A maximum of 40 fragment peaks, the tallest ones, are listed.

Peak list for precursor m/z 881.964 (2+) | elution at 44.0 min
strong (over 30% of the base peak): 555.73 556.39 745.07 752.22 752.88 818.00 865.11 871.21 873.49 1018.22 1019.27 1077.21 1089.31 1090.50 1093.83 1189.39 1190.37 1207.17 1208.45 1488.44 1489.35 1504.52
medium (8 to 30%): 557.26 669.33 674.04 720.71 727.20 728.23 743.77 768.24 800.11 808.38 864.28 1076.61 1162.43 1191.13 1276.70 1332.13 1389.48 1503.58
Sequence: MQNGGWAFAMIPAIKK
Posterior probability: 0.99
Molecular formula: C81H127N21O19S2
Bonds covered: 9 of 15
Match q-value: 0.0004
Source protein: PTS system IID component (Man family) (C8U37_10883, A0A2T5IL09)
Position in protein: 36-51
Neutral mass: 1761.913 Da
Residues the ladder does not order: M1-Q2, G4-W6, P12-I14
Matched peaks:
y5: 556.39
y6: 669.33
y7: 800.11
y8: 871.21
y9: 1018.22
y10: 1089.31
y13: 1389.48
y14: 1503.58
y14^2: 752.22
b6: 674.04
b7: 745.07
b11: 1207.17
b14: 1488.44
b7-H2O: 727.20
b7-NH3: 728.23
y5+i: 557.26
y9+i: 1019.27
b14+i: 1489.35
y14+i: 1504.52

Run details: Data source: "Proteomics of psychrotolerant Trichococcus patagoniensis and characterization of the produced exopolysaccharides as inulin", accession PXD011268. The sample was sourced from Trichococcus patagoniensis. Sample details: strain: DSM 18806T; material: cells; treatment: growth at 30 °C; extract: French press lysate, in-gel tryptic digest; fraction: gel slice c. The peptides come from proteins digested with trypsin. Instrument: LTQ Orbitrap (fragmentation by CID). The fragment scans are low resolution (about ±0.5 m/z).